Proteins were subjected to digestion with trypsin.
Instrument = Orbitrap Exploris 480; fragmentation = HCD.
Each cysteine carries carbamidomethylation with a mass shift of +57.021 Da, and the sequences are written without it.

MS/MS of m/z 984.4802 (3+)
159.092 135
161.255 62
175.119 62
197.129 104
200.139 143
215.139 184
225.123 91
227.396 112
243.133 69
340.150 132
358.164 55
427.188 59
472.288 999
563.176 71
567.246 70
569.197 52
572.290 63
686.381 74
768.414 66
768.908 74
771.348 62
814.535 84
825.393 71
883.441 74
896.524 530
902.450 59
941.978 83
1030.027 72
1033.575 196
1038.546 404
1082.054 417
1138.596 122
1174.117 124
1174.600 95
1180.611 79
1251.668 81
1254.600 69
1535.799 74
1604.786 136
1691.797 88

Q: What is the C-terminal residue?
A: That is arginine (R).

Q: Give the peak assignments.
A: 472.288 y4+ | 896.524 y8+ | 1082.054 y19++ | 1038.546 y18++ | 1033.575 y9+ | 215.139 a2+ | 340.150 b3-H2O+ | 1174.117 y21++ | 1138.596 y20++ | 225.123 b2-H2O+ | 1251.668 y11+ | 1535.799 y13+ | 686.381 y6+ | 1030.027 y18-NH3++ | 243.133 b2+ | 768.414 y13++ | 175.119 y1+ | 771.348 b7-H2O+ | 427.188 b4-H2O+ | 358.164 b3+

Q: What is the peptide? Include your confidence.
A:
- ELDSCALSPTINDHFAFHPIVDPLSR	99%

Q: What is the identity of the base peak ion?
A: The ion y4+ gives the peak at m/z 472.288; it corresponds to the last 4 residues (PLSR), charge 1+.

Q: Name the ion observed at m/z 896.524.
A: m/z 896.524: y8+, the last 8 residues (PIVDPLSR), charge 1+.